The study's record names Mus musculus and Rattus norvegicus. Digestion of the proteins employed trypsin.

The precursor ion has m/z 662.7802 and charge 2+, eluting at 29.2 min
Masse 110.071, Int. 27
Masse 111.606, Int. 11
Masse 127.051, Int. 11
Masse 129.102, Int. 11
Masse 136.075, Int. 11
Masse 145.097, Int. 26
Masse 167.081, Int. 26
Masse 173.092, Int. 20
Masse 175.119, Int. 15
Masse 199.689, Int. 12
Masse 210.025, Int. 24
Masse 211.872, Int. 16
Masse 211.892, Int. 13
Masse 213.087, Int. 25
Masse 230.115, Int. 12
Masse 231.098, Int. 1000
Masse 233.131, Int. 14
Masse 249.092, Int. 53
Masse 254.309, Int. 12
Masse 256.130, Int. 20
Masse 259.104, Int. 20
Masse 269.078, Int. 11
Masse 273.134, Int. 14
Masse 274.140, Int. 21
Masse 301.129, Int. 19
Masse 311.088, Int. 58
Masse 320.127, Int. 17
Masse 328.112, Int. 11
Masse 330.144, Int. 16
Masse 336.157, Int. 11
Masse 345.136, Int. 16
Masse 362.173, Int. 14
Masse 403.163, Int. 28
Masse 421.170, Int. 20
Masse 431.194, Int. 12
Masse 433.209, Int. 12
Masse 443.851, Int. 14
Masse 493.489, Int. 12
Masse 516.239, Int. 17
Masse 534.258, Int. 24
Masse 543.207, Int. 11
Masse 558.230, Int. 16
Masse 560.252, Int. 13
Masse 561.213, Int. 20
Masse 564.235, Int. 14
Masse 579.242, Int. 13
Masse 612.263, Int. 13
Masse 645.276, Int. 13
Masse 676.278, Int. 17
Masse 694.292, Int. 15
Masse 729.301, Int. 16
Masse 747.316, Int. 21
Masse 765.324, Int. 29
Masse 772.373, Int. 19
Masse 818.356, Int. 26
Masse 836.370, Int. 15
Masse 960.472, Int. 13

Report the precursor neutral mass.
1323.546 Da [(m/z − 1.00728) × 2].

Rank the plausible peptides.
TATM(ox)LC(cam)AASGNPD [0.99]

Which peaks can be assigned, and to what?
a2	145.097
b2	173.092
y2-H2O	213.087
int AAS	230.115
y2	231.098
int TM(ox)	249.092
b3-H2O	256.130
int SGN	259.104
b3	274.140
int ATM(ox)	320.127
y3-NH3	328.112
int ASGN	330.144
y3	345.136
int TM(ox)L	362.173
b4-H2O	403.163
b4	421.170
int ATM(ox)L	433.209
b5-H2O	516.239
b5	534.258
y6-NH3	543.207
b6-H2O	676.278
b6	694.292
b7-H2O	747.316
b7	765.324
b8-H2O	818.356
b8	836.370

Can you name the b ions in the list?
b2, b3, b4, b5, b6, b7 and b8.

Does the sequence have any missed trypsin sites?
Zero missed sites.

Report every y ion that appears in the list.
y2 and y3.

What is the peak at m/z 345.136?
Peak m/z 345.136 -> y3: the last 3 residues (NPD), charge 1+.